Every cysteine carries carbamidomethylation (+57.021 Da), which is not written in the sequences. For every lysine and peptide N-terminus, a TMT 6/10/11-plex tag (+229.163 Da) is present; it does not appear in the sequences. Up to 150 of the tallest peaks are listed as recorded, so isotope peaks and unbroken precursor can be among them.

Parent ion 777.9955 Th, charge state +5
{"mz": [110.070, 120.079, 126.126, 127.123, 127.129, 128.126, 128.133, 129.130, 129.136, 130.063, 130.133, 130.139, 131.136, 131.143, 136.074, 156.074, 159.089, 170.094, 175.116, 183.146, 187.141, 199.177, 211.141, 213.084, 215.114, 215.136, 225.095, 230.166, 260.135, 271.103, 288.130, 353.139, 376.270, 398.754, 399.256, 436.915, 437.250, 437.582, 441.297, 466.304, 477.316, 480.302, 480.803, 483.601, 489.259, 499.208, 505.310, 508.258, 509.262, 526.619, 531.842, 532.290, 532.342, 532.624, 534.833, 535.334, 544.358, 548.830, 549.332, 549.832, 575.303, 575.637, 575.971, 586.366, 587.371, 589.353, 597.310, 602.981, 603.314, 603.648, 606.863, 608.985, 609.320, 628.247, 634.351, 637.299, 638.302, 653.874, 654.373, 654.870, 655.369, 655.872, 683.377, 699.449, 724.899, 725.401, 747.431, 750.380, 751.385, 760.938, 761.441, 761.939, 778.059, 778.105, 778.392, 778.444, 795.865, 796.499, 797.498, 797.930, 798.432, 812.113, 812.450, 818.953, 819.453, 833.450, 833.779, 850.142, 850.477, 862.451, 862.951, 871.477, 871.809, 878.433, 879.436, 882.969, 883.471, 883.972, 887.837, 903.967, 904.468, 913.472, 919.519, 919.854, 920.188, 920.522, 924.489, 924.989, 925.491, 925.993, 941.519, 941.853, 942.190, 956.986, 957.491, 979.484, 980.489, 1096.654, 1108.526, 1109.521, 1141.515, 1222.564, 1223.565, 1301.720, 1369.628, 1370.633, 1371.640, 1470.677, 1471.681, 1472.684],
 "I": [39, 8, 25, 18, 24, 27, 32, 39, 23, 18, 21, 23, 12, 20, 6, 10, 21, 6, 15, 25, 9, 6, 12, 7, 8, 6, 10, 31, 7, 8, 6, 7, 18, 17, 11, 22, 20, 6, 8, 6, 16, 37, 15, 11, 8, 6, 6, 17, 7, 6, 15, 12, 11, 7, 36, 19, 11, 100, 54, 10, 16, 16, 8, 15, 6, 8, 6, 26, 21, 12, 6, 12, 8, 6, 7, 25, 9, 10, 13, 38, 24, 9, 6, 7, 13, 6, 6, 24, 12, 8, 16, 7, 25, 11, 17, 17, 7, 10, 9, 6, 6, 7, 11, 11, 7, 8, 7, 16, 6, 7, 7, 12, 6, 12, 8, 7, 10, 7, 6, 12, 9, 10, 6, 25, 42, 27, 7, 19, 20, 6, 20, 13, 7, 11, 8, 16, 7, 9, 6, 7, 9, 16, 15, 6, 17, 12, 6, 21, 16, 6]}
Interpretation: CVIKHPN(deam)GTQETILLN(deam)HTFNETQIEWFR - fair; or CVIKHPN(deam)GTQETILLNHTFNETQIEWFR via the M+1 peak - speculative
The 1 Da shift has two readings: isotope or deamidation.
Protein match: Aconitate hydratase, mitochondrial (Aco2, Q99KI0) | Protein positions: 740-767 | Species: Mus musculus | Precursor neutral mass: 3884.941 Da
Explained peaks (best match): 175.12 (y1) | 508.26 (y3) | 637.30 (y4) | 750.38 (y5) | 878.43 (y6) | 979.48 (y7) | 1108.53 (y8) | 1222.56 (y9) | 1369.63 (y10) | 1470.68 (y11) | 489.26 (b2) | 480.30 (b4(2+)) | 1096.65 (b5) | 548.83 (b5(2+)) | 654.87 (b7(2+)) | 436.92 (b7(3+)) | 683.38 (b8(2+)) | 797.93 (b10(2+)) | 532.29 (b10(3+)) | 862.45 (b11(2+)) | 575.30 (b11(3+)) | 608.99 (b12(3+)) | 795.87 (y12-NH3(2+)) | 724.90 (b9-H2O(2+)) | 903.97 (b12-H2O(2+)) | 187.14 (TI-CO internal) | 213.08 (PN(deam) internal) | 215.14 (TI internal) | 441.30 (TILL internal) | 499.21 (PN(deam)GTQ internal) | 628.25 (PN(deam)GTQE internal) | 110.07 (immonium H) | 120.08 (immonium F) | 159.09 (immonium W) | 230.17 (tag ion) | 126.13 (reporter) | 127.12 (reporter) | 127.13 (reporter) | 128.13 (reporter) | 128.13 (reporter) | 129.13 (reporter) | 129.14 (reporter) | 130.13 (reporter) | 130.14 (reporter) | 131.14 (reporter) | 131.14 (reporter) | 437.25 (b7(3+) 13C) | 437.58 (b7(3+) 13C2) | 480.80 (b4(2+) 13C) | 509.26 (y3 13C) | 532.62 (b10(3+) 13C) | 549.33 (b5(2+) 13C) | 549.83 (b5(2+) 13C2) | 575.64 (b11(3+) 13C) | 575.97 (b11(3+) 13C2) | 609.32 (b12(3+) 13C) | 638.30 (y4 13C) | 655.37 (b7(2+) 13C) | 655.87 (b7(2+) 13C2) | 725.40 (b9-H2O(2+) 13C) | 751.39 (y5 13C) | 798.43 (b10(2+) 13C) | 862.95 (b11(2+) 13C) | 879.44 (y6 13C) | 904.47 (b12-H2O(2+) 13C) | 980.49 (y7 13C) | 1109.52 (y8 13C) | 1223.57 (y9 13C) | 1370.63 (y10 13C) | 1371.64 (y10 13C2) | 1471.68 (y11 13C) | 1472.68 (y11 13C2)

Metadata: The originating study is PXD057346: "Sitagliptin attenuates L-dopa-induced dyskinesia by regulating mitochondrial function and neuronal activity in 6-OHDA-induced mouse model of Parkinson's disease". Biological source: Mus musculus. Sample details: run type: fraction series; material: striatum; mixed conditions: vehicle + L-dopa and sitagliptin + L-dopa; fraction: fraction 05. Digestion protease: trypsin. Fragmentation by HCD; spectra measured on Orbitrap Exploris 240.